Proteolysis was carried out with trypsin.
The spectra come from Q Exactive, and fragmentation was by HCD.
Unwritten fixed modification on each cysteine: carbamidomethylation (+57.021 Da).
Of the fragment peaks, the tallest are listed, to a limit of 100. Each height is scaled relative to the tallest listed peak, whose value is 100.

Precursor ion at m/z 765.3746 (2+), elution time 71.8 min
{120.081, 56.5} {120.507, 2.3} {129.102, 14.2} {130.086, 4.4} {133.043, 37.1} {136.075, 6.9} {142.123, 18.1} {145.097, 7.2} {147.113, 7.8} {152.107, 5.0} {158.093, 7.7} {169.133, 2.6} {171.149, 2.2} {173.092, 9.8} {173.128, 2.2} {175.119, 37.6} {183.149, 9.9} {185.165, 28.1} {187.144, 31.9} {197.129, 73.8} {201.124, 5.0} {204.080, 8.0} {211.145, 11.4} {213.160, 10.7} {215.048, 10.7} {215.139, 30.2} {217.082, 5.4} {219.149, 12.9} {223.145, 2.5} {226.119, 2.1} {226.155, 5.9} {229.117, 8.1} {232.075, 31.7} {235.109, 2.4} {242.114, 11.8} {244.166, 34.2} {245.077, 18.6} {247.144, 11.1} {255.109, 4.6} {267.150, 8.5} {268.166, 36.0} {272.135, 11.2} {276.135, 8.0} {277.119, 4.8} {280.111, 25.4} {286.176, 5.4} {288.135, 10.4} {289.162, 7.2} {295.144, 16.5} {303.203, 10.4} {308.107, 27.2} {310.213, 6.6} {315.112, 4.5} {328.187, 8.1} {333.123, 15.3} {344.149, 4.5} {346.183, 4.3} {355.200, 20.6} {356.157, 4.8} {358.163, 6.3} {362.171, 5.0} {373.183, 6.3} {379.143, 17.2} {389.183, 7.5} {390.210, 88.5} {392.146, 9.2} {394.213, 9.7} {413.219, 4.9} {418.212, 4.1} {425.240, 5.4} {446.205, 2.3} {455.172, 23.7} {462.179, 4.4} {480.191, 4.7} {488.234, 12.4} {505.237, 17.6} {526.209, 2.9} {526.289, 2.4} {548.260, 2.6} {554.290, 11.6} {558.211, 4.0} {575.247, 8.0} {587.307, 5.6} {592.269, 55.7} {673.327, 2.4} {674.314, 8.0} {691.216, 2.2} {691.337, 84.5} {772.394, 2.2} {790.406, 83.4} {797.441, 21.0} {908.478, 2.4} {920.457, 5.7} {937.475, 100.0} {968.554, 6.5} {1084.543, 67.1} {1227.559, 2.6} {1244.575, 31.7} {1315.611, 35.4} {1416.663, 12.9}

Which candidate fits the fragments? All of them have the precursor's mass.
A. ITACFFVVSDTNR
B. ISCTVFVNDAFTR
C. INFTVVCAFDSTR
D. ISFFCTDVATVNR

Option A. A count of matched b and y ions gives 15 for A, 4 for B, 2 for C and 4 for D.

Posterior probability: 99%
What each peak is: 120.08 [immonium F] | 133.04 [immonium C(cam)] | 145.10 [TA-CO internal] | 158.09 [y1-NH3] | 173.09 [TA internal] | 175.12 [y1] | 187.14 [a2] | 197.13 [b2-H2O] | 204.08 [AC-CO internal] | 215.14 [b2] | 217.08 [DT internal] | 219.15 [FV-CO internal] | 232.08 [AC internal] | 247.14 [FV internal] | 267.15 [FF-CO internal] | 268.17 [b3-H2O] | 272.14 [y2-NH3] | 280.11 [CF-CO internal] | 286.18 [b3] | 289.16 [y2] | 295.14 [FF internal] | 308.11 [CF internal] | 315.11 [TAC-H2O internal] | 333.12 [TAC internal] | 373.18 [y3-NH3] | 379.14 [ACF internal] | 390.21 [y3] | 394.21 [FFV internal] | 418.21 [a4] | 446.21 [b4] | 455.17 [CFF internal] | 480.19 [TACF internal] | 505.24 [y4] | 526.21 [ACFF internal] | 575.25 [y5-NH3] | 592.27 [y5] | 673.33 [y6-H2O] | 674.31 [y6-NH3] | 691.34 [y6] | 772.39 [y7-H2O] | 790.41 [y7] | 937.48 [y8] | 1084.54 [y9] | 1244.58 [y10] | 1315.61 [y11] | 1416.66 [y12]